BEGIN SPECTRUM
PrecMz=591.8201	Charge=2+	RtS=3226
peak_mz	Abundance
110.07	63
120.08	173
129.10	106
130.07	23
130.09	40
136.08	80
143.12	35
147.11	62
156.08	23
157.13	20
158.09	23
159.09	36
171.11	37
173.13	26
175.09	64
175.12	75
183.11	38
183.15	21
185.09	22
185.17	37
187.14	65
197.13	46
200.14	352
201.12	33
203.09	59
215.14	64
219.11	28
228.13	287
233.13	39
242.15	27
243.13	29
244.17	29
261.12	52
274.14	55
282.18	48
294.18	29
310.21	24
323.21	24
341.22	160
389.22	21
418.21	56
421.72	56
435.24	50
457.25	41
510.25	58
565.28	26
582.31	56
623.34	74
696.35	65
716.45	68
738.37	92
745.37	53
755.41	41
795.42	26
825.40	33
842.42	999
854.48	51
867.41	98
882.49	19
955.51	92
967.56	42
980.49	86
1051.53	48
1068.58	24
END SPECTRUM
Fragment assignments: y1 at 175.12; y3 at 435.24; y4 at 582.31; y5 at 745.37; y6 at 842.42; y6^2 at 421.72; y7 at 955.51; b2 at 228.13; b3 at 341.22; y1-17 at 158.09; y3-17 at 418.21; y4-17 at 565.28; y6-17 at 825.40; b3-18 at 323.21; a2 at 200.14; internal PY-28 at 233.13; internal PY at 261.12; imm(F) at 120.08; imm(Y) at 136.08
First choice: NLLPYFPYR
Reliability: 0.99
Modified residues: none | Molecular formula: C59H83N13O13 | Error: +2.0 ppm | Backbone bonds with an ion: 6 of 8 | Measured neutral mass: 1181.626 Da

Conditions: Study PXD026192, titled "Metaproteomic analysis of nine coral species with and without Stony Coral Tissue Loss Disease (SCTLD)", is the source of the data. Experimental condition: organism: Meandrina meandrites; material: coral nubbin (tissue with skeleton). Proteolysis was carried out with trypsin. MS/MS acquired on Orbitrap Fusion Lumos.